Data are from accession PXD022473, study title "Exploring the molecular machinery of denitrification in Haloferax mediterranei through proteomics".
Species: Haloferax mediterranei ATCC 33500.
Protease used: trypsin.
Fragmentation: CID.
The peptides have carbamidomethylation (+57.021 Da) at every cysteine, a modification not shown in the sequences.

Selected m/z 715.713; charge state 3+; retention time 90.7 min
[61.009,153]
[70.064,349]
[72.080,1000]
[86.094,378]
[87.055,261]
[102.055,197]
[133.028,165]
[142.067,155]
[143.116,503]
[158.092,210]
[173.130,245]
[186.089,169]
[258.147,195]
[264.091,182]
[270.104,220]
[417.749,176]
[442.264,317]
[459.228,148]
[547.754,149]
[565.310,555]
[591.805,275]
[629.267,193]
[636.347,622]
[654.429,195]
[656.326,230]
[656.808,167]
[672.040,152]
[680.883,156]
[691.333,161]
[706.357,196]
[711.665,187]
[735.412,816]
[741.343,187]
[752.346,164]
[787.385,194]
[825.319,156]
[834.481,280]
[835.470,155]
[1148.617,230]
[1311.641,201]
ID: AVSLASEEPINAEVVAYLNR (prob. 90%)
PTMs: none
Chemical formula: C94H153N25O32
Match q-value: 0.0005
Source protein: ATP:cob(I)alamin adenosyltransferase (HFX_2398, I3R773)
Residues: 133-152
Organism: Haloferax mediterranei
Order not fixed by the main ion series: A1-S3, L4-A5, S6-E8, P9-I10, N11-E13, Y17-R20
Fragment annotation:
- imm. P, 70.064
- imm. V, 72.080
- imm. L/I, 86.094
- imm. N, 87.055
- imm. E, 102.055
- a2, 143.116
- y1-NH3, 158.092
- internal NA, 186.089
- b3, 258.147
- y7++, 417.749
- b5, 442.264
- y4, 565.310
- y5, 636.347
- y6, 735.412
- b8, 787.385
- y7, 834.481
- y10, 1148.617
- b13, 1311.641